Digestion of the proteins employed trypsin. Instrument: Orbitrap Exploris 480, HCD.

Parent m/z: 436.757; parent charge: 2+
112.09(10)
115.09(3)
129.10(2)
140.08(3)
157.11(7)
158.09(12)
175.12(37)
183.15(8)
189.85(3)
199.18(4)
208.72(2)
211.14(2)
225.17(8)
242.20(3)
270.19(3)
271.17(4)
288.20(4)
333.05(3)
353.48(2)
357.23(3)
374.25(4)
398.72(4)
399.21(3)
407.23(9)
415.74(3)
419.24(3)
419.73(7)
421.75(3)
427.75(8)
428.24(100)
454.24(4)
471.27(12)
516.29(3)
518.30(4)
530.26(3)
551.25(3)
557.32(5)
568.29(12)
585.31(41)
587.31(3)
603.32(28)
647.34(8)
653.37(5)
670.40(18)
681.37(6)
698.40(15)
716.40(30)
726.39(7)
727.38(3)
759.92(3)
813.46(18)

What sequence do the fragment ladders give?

The neutral mass calculated from the precursor m/z 436.757 and charge 2+ is 871.499 Da.

Start at 19.018 (water plus a proton) and follow the y series from the C-terminus:
y1 175.12: +156.10 = R
y2 288.20: +113.08 = L/I
y4 516.29: +228.09 = tentatively M + P, or N + N, order unknown
y5 603.32: +87.03 = S
y6 716.40: +113.08 = L/I
Spacing between the final y ion and MH+: 156.11 = R

b series, N-terminal residue first, counted from a proton (1.007):
b2 270.19: +269.18 = tentatively L/I + R, order unknown
b3 357.23: +87.04 = S
b4 471.27: +114.04 = N
b5 585.31: +114.04 = N
b6 698.40: +113.09 = L/I
(MH+ - H2O) less the final b ion: 156.10 = R

This spectrum was matched to RISNNLR, which has a computed mass of 871.499 Da. The steps do not tell L from I, so the letters chosen there are not shown by the ladders.

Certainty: 0.99
Peak annotations:
  175.12 y1
  288.20 y2
  516.29 y4
  603.32 y5
  716.40 y6
  270.19 b2
  357.23 b3
  471.27 b4
  585.31 b5
  698.40 b6
  157.11 y1-18
  158.09 y1-17
  271.17 y2-17
  454.24 b4-17
  568.29 b5-17
  681.37 b6-17
  242.20 a2
  557.32 a5
  670.40 a6
  427.75 precursor-18^2
  428.24 precursor-17^2
  112.09 Imm-R-17